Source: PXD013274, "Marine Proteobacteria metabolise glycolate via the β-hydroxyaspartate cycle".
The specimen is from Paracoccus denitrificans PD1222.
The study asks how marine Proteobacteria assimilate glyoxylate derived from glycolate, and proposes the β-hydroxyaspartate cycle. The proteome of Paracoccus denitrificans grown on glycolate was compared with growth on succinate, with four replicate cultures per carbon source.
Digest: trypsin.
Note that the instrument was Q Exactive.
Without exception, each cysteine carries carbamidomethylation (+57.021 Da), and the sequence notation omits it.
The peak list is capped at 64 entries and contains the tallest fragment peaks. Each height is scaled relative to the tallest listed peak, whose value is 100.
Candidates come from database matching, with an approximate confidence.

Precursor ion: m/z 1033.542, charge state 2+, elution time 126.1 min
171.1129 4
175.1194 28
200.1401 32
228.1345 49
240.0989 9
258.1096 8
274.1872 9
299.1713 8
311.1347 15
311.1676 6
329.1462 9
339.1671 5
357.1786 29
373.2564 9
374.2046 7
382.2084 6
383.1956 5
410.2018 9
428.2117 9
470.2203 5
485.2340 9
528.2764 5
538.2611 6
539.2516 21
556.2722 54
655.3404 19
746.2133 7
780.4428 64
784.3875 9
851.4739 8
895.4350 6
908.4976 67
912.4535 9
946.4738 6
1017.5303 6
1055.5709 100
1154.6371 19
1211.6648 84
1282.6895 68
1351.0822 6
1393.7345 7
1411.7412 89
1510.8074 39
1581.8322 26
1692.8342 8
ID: NLEQAVEAGVFGAPFYVVR, 99%
Modified residues: none
Cleavages seen: 15 of 18
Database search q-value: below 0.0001
Species: Paracoccus denitrificans
Order taken from the database: N1-L2, P14-Y16
Labelled peaks:
1055.5709  y9
1411.7412  y13
1211.6648  y11
1282.6895  y12
908.4976  y8
780.4428  y6
556.2722  b5
228.1345  b2
1510.8074  y14
200.1401  a2
357.1786  b3
175.1194  y1
1581.8322  y15
539.2516  b5-NH3
655.3404  b6
1154.6371  y10
311.1347  EQA-H2O internal
373.2564  y3
240.0989  EQ-H2O internal
329.1462  EQA internal
428.2117  EQAV internal
912.4535  b9
274.1872  y2
485.2340  b4
784.3875  b7
851.4739  y7
258.1096  EQ internal
299.1713  QAV internal
1393.7345  y13-H2O
538.2611  b5-H2O
528.2764  a5
339.1671  b3-H2O
171.1129  AV internal